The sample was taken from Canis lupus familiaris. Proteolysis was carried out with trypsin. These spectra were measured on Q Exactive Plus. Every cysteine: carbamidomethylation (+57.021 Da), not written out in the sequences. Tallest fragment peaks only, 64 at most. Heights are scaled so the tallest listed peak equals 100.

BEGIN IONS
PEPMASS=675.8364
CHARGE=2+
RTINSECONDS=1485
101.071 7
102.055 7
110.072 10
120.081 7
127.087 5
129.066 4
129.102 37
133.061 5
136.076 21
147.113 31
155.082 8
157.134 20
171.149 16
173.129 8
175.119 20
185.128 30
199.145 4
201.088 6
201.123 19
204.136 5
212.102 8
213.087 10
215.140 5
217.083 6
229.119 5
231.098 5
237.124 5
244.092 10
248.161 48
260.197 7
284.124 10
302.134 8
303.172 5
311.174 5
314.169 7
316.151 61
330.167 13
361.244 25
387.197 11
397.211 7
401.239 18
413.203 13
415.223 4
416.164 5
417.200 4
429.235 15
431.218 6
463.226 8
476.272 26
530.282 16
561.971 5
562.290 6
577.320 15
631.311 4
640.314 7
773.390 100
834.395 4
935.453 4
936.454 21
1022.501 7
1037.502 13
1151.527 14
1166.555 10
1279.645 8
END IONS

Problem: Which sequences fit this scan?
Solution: LAETYPNVSNSR (almost certain)

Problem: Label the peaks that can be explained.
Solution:
m/z 102.06: immonium E
m/z 136.08: immonium Y
m/z 157.13: a2+
m/z 175.12: y1+
m/z 185.13: b2+
m/z 284.12: int AET-H2O
m/z 302.13: int AET
m/z 311.17: int PNV
m/z 314.17: b3+
m/z 387.20: y7++
m/z 397.21: b4-H2O+
m/z 415.22: b4+
m/z 463.23: y4+
m/z 562.29: y5+
m/z 773.39: y7+
m/z 936.45: y8+
m/z 1037.50: y9+

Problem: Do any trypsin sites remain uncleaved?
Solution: The peptide contains none.

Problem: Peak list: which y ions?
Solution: y1, y4, y5, y7, y8 and y9.

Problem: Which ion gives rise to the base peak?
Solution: m/z 773.390 represents y7+, namely the last 7 residues (PNVSNSR), charge 1+.